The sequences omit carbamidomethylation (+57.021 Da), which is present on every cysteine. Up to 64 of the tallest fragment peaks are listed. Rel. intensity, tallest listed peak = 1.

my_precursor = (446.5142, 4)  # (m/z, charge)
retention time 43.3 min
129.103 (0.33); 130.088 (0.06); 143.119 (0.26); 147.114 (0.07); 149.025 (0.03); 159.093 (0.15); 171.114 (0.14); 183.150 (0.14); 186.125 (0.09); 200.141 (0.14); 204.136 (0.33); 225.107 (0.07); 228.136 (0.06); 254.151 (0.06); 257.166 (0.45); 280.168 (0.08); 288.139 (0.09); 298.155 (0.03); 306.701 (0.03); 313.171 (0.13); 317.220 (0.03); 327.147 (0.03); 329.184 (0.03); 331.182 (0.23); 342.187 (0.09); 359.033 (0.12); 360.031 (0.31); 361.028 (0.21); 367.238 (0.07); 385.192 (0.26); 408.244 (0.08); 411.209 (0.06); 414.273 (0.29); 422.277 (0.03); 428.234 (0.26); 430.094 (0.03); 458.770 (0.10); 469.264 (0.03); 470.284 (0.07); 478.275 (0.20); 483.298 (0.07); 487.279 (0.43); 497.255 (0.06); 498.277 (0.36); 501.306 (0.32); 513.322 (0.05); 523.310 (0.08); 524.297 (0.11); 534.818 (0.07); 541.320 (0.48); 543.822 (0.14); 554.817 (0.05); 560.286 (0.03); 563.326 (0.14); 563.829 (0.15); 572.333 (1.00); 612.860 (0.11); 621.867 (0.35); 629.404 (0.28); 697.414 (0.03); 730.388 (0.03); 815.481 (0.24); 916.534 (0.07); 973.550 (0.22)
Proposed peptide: AKMPIVGLGTWKSPLGK
Chance of being right: 99%
Could also be: -
Modified residues: none
Formula: C83H139N21O20S
Mass error: +2.9 ppm
Matched intensity: 76%
From protein: Aldo-keto reductase family 1 member B10 (AKR1B10, O60218)
Location: 11-27
Protein's organism: Homo sapiens
Measured neutral mass: 1782.028 Da
Residues the ladder does not order: A1-K2
Peak identities:
129.103 (0.33) <y1-H2O>; 130.088 (0.06) <y1-NH3>; 143.119 (0.26) <GL-CO internal>; 147.114 (0.07) <y1>; 149.025 (0.03) <?>; 159.093 (0.15) <immonium W>; 171.114 (0.14) <GL internal>; 183.150 (0.14) <?>; 186.125 (0.09) <y2-H2O>; 200.141 (0.14) <b2>; 204.136 (0.33) <y2>; 225.107 (0.07) <?>; 228.136 (0.06) <GLG internal>; 254.151 (0.06) <?>; 257.166 (0.45) <?>; 280.168 (0.08) <?>; 288.139 (0.09) <TW internal>; 298.155 (0.03) <?>; 306.701 (0.03) <?>; 313.171 (0.13) <b3-H2O>; 317.220 (0.03) <y3>; 327.147 (0.03) <?>; 329.184 (0.03) <GLGT internal>; 331.182 (0.23) <b3>; 342.187 (0.09) <MPI internal>; 359.033 (0.12) <?>; 360.031 (0.31) <?>; 361.028 (0.21) <?>; 367.238 (0.07) <PIVG internal>; 385.192 (0.26) <?>; 408.244 (0.08) <y7++>; 411.209 (0.06) <b4-NH3>; 414.273 (0.29) <y4>; 422.277 (0.03) <?>; 428.234 (0.26) <b4>; 430.094 (0.03) <?>; 458.770 (0.10) <y8++>; 469.264 (0.03) <?>; 470.284 (0.07) <KMPI internal>; 478.275 (0.20) <y9-H2O++>; 483.298 (0.07) <y5-H2O>; 487.279 (0.43) <y9++>; 497.255 (0.06) <?>; 498.277 (0.36) <?>; 501.306 (0.32) <y5>; 513.322 (0.05) <a5>; 523.310 (0.08) <b5-H2O>; 524.297 (0.11) <b5-NH3>; 534.818 (0.07) <y10-H2O++>; 541.320 (0.48) <b5>; 543.822 (0.14) <y10++>; 554.817 (0.05) <?>; 560.286 (0.03) <?>; 563.326 (0.14) <y11-H2O++>; 563.829 (0.15) <y11-H2O++ 13C>; 572.333 (1.00) <y11++>; 612.860 (0.11) <y12-H2O++>; 621.867 (0.35) <y12++>; 629.404 (0.28) <y6>; 697.414 (0.03) <b7>; 730.388 (0.03) <?>; 815.481 (0.24) <y7>; 916.534 (0.07) <y8>; 973.550 (0.22) <y9>

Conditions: This one is from Homo sapiens. Enzymatic digestion was performed using trypsin. Fragmentation used: HCD.